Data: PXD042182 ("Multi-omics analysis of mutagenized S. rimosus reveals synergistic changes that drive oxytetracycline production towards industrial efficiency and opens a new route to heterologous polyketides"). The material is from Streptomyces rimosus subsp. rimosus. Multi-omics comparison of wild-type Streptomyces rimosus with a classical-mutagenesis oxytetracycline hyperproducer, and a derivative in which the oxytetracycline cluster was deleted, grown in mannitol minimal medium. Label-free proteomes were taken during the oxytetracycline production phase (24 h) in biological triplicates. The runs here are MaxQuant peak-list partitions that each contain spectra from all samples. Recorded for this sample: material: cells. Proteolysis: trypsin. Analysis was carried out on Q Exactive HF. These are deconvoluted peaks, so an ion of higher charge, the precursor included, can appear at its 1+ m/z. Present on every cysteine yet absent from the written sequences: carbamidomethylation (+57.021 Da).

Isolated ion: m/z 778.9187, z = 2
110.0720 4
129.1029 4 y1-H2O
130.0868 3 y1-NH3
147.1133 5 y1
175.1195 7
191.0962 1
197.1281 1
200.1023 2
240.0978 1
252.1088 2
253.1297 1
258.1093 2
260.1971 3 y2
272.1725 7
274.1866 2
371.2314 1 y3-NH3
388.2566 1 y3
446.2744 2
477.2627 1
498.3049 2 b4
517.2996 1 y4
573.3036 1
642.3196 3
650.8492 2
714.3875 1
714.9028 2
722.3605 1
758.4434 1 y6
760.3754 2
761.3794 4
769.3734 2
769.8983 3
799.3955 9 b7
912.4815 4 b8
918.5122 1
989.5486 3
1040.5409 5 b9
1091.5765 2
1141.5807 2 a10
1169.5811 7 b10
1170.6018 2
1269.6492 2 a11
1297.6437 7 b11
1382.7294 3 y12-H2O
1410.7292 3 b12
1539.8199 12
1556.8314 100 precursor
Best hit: RVLEGEDLQEQIK
ID confidence: 0.99
Molecular formula: C66H113N19O24
Calculated mass: 1555.8206 Da
Bond coverage: 7 of 12
Protein: Protein translocase subunit SecA (secA, A0ABY3Z7G9)
Position in protein: 672-684
Residues whose order the peaks leave open: R1-E4, G5-D7